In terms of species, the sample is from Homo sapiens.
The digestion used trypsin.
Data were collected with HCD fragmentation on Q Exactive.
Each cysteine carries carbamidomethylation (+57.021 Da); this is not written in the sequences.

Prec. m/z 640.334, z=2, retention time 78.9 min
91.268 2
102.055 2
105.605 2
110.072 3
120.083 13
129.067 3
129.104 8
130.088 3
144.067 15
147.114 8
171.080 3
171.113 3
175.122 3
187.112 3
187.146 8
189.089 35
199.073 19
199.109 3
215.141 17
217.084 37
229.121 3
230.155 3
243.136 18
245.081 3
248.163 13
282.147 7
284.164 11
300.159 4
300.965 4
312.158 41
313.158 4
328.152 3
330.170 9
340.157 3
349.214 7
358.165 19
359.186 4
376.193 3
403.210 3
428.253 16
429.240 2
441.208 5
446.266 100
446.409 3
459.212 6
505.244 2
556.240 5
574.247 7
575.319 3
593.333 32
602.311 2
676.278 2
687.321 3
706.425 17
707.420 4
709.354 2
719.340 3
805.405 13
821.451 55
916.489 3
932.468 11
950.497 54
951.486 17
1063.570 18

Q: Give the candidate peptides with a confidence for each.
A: DTLEDLFPTTK (confident, 99%)

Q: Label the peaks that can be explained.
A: Imm-E at 102.06, Imm-F at 120.08, y1-H2O at 129.10, y1-NH3 at 130.09, y1 at 147.11, int. PT-CO at 171.11, int. TL-CO at 187.15, a2 at 189.09, b2-H2O at 199.07, int. PT at 199.11, int. TL at 215.14, b2 at 217.08, int. DL at 229.12, y2-H2O at 230.16, int. LE at 243.14, int. ED at 245.08, y2 at 248.16, int. PTT-H2O at 282.15, int. PTT at 300.16, b3-H2O at 312.16, b3 at 330.17, y3 at 349.21, int. LED at 358.17, int. DLF at 376.19, y4-H2O at 428.25, y4-NH3 at 429.24, b4-H2O at 441.21, y4 at 446.27, b4 at 459.21, b5-H2O at 556.24, b5 at 574.25, y5-H2O at 575.32, y5 at 593.33, b6 at 687.32, y6 at 706.43, y7 at 821.45, y8-H2O at 932.47, y8 at 950.50, y9 at 1063.57

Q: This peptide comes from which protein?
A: X-ray repair cross-complementing protein 5 (XRCC5, P13010), residues 471 to 481.

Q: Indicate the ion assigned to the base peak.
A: At m/z 446.266 the ion is y4, which denotes the last 4 residues (PTTK), charge 1+.